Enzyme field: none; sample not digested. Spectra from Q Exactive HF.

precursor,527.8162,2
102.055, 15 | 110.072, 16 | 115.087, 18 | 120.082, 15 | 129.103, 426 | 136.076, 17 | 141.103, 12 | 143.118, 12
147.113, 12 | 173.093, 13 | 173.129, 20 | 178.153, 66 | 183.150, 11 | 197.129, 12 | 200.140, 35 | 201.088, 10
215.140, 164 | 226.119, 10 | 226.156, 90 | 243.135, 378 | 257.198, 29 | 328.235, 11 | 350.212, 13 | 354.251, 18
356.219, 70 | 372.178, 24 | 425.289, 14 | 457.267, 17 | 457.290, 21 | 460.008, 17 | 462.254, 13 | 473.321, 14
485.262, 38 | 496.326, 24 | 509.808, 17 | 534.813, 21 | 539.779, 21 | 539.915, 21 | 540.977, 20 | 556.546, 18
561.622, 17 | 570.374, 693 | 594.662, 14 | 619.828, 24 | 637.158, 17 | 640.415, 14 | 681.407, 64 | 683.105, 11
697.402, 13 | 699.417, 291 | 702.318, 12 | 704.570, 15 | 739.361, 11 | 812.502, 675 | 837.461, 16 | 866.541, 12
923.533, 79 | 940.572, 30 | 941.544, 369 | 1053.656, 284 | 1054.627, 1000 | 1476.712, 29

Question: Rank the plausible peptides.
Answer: LEIEPGKRI [secure]

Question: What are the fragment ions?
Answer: 473.321 (y4); 570.374 (y5); 699.417 (y6); 350.212 (y6++); 812.502 (y7); 941.544 (y8); 243.135 (b2); 356.219 (b3); 485.262 (b4); 923.533 (b8); 681.407 (y6-H2O); 215.140 (a2); 457.267 (a4); 1054.627 (parent); 372.178 (internal EIE); 102.055 (imm(E))

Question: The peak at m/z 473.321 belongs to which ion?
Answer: Assignment for m/z 473.321: y4, i.e. the last 4 residues (GKRI), charge 1+.

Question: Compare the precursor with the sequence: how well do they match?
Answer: The mass error is -0.4 ppm, as the calculated m/z is 527.8164.

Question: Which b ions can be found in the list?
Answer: b2, b3, b4 and b8.

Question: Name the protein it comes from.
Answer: Ras-related protein Rab-39A (RAB39A, Q14964), residues 54 to 62.